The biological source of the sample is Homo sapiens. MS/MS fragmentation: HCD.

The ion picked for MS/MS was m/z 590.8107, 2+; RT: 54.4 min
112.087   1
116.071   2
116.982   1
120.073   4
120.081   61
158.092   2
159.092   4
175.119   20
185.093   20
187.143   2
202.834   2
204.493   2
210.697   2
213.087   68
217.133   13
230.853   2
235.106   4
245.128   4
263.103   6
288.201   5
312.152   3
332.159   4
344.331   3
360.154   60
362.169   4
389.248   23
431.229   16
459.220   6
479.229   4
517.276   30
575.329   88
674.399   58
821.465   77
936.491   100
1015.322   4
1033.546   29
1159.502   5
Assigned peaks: 112.087 [imm. R-NH3]; 120.081 [imm. F]; 158.092 [y1-NH3]; 159.092 [imm. W]; 175.119 [y1]; 185.093 [int(PD-CO)]; 213.087 [int(PD)]; 217.133 [a2]; 235.106 [int(DF-CO)]; 245.128 [b2]; 263.103 [int(DF)]; 288.201 [y2]; 332.159 [a3]; 360.154 [b3]; 362.169 [int(DFV)]; 389.248 [y3]; 459.220 [int(PDFV)]; 517.276 [y8^2+]; 575.329 [y4]; 674.399 [y5]; 821.465 [y6]; 936.491 [y7]; 1033.546 [y8]
Top hit: FPDFVWTLR
Est. probability: 99%
Mods: none
Error: -0.7 ppm
Intensity explained: 93%
Measured neutral mass: 1179.607 Da